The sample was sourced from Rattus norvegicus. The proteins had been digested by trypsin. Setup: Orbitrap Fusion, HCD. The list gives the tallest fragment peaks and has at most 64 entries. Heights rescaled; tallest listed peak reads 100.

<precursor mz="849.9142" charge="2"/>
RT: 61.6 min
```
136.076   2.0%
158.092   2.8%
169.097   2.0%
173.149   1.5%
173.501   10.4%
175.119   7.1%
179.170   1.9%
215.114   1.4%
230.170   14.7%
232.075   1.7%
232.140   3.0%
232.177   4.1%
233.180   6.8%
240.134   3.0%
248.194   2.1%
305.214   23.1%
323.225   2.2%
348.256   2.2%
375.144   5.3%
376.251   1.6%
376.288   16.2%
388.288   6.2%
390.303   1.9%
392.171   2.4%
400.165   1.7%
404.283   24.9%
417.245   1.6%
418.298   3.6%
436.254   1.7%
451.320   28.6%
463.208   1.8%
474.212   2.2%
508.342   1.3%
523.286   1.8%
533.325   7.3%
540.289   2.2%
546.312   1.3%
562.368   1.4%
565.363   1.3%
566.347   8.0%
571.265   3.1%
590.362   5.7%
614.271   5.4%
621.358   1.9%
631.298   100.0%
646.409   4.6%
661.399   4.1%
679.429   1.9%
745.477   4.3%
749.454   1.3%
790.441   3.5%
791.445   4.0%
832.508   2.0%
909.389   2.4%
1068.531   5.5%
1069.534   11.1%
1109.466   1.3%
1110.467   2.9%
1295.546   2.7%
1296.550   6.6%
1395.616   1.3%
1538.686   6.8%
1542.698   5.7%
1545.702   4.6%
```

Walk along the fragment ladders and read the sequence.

The precursor ion (m/z 849.9142, charge 2+) has a neutral mass of 1697.814 Da.

Series: y; read from: C-terminus; start: water plus a proton (19.018):
y1 175.119: +156.101 = R
y2 232.140: +57.021 = G
y3 392.171: +160.031 = C(+57.02)
y4 463.208: +71.037 = A
y6 631.298: +168.090 = a gap consistent with A + P
y8 909.389: +278.091 = a gap consistent with D + Y, or F + M, or M + M(+15.99)
y10 1109.466: +200.077 = a gap consistent with A + E
y11 1295.546: +186.080 = W
End of the y ladder to MH+: 403.28 = V with the terminal +304.21

Beginning at a proton (1.007), read the b ions from the N-terminus:
b1 404.283: +403.276 = V with the terminal +304.21
b2 590.362: +186.079 = W
b3 661.399: +71.037 = A
b4 790.441: +129.042 = E
b6 1068.531: +278.090 = a gap consistent with D + Y, or F + M, or M + M(+15.99)

These steps get as far as (tmtpro)-VWAE[278.090 Da][168.090 Da]AC(cam)GR, leaving the gaps open.

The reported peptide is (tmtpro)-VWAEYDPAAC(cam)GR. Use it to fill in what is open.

- YD: calculated 278.090, observed 278.090
- PA: calculated 168.090, observed 168.090
The whole peptide comes to 1697.816 Da, against 1697.814 measured.

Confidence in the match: secure, 99%
Interpreted peaks: y1 (175.119); y2 (232.140); y3 (392.171); y4 (463.208); y6 (631.298); y8 (909.389); y10 (1109.466); y11 (1295.546); b1 (404.283); b2 (590.362); b3 (661.399); b4 (790.441); b6 (1068.531); y1-NH3 (158.092); y2-NH3 (215.114); y3-NH3 (375.144); y6-NH3 (614.271); a1 (376.288); a2 (562.368); internal PA (169.097); internal AC(cam) (232.075); internal PAA (240.134); internal PAAC(cam) (400.165); imm. Y (136.076); tag ion (305.214)